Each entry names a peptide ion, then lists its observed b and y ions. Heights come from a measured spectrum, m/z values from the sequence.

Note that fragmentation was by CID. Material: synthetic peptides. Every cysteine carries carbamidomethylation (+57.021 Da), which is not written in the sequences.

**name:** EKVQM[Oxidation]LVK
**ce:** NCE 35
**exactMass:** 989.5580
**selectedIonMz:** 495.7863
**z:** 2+
m/e,Abundance,annotation
733.428,999,y6
634.359,569,y5
431.265,549,y7++
844.460,300,b7
506.301,250,y4
357.213,240,b3
147.113,210,y1
246.181,190,y2
359.265,140,y3
258.145,100,b2
422.733,100,b7++
632.307,90,b5
745.391,90,b6
861.523,60,y7
367.217,50,y6++
373.199,40,b6++
485.272,30,b4
243.140,10,b4++
$$$$

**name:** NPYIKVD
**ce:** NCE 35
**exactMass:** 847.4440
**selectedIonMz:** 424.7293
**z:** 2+
m/e,Abundance,annotation
367.708,999,y6++
637.356,290,y5
474.292,270,y4
361.208,170,y3
319.181,160,y5++
375.166,110,b3
212.103,80,b2
358.211,50,b6++
488.250,40,b4
715.414,40,b6
134.045,30,y1
233.113,30,y2
616.345,20,b5
734.408,20,y6
$$$$

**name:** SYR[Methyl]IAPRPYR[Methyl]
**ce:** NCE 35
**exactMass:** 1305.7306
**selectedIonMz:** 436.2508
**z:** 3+
m/e,Abundance,annotation
449.251,999,y3
443.767,849,y7++
429.751,769,b7++
605.352,569,y4
559.809,430,b9++
387.224,420,y6++
421.219,400,b3
352.198,330,y2
189.135,280,y1
534.303,130,b4
225.129,110,y3++
303.180,110,y4++
251.103,100,b2
528.825,60,y8++
267.655,50,b4++
478.277,50,b8++
702.405,50,y5
610.357,40,y9++
773.442,30,y6
886.526,10,y7
$$$$

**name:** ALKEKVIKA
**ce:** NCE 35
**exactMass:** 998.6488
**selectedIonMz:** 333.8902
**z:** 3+
m/e,Abundance,annotation
408.271,999,y7++
464.813,979,y8++
157.115,340,b3++
215.655,150,y4++
430.302,140,y4
185.128,120,b2
279.702,120,y5++
455.808,100,b8++
313.223,90,b3
442.266,80,b4
218.150,70,y2
285.684,60,b5++
570.361,60,b5
344.224,20,y6++
391.760,20,b7++
558.397,20,y5
221.637,10,b4++
669.429,10,b6
$$$$

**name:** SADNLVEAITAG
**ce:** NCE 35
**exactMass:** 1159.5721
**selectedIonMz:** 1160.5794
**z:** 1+
m/e,Abundance,annotation
1085.547,999,b11
913.463,590,b9
1014.510,363,b10
800.378,151,b8
600.299,30,b6
729.341,30,b7
$$$$

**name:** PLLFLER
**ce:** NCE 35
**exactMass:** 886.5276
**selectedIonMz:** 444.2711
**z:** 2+
m/e,Abundance,annotation
677.398,999,y5
564.314,509,y4
211.144,420,b2
324.228,180,b3
417.246,140,y3
790.482,130,y6
304.162,50,y2
471.297,40,b4
175.119,30,y1
713.423,30,b6
584.381,20,b5
$$$$

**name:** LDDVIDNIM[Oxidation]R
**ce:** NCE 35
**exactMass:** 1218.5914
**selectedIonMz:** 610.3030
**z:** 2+
m/e,Abundance,annotation
777.392,999,y6
664.308,909,y5
443.214,420,b4
556.298,310,b5
344.145,280,b3
549.281,230,y4
991.488,210,y8
322.154,120,y2
671.325,120,b6
876.461,110,y7
435.238,80,y3
1045.487,80,b9
229.118,60,b2
496.247,60,y8++
898.452,60,b8
785.368,30,b7
175.119,20,y1
389.200,20,y6++
438.734,20,y7++
553.761,20,y9++
1106.515,20,y9
$$$$

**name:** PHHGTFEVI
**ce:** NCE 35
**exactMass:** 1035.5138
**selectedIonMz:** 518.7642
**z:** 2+
m/e,Abundance,annotation
453.217,999,b8++
403.683,260,b7++
806.358,150,b7
905.426,70,b8
235.119,50,b2
231.170,40,y2
802.409,40,y7
372.178,30,b3
677.315,30,b6
339.161,20,b6++
507.281,20,y4
360.213,10,y3
401.708,10,y7++
429.199,10,b4
470.238,10,y8++
$$$$